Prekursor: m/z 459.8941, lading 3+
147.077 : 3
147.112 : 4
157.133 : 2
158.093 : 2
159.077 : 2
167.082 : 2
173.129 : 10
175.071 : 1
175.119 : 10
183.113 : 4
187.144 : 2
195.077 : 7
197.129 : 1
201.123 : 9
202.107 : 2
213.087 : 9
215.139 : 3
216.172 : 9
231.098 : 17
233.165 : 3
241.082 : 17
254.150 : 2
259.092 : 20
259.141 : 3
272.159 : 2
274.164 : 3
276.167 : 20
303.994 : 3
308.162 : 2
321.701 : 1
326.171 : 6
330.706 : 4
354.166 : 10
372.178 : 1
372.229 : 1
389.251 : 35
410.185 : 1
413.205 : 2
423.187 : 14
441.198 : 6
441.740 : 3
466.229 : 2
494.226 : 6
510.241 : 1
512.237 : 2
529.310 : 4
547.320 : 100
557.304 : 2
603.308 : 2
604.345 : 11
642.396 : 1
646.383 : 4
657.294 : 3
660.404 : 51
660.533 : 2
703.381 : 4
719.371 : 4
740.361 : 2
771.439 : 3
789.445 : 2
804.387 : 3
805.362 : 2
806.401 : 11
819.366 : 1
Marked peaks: 147.11 (y1 +K), 819.37 (y7), 410.19 (y7²⁺), 510.24 (y9²⁺ +SL), 175.07 (b2 +SS), 147.08 (a2)
Best match: SSAISLHYAEGDK [0.50]; or another sequence or form [0.50]
Neutral mass: 1376.660 Da
Probable co-eluting peptide: EELSALTR/2 at m/z 459.75, with 175.12 (y1), 259.09 (b2), 276.17 (y2), 372.18 (b3), 389.25 (y3), 547.32 (y5), 660.40 (y6), 789.45 (y7)

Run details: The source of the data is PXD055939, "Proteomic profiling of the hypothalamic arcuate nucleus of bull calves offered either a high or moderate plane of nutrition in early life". Source species: Bos taurus. Sample details: material: hypothalamic arcuate nucleus. The proteins underwent trypsin digestion. MS instrument: Q Exactive HF | fragmentation: HCD.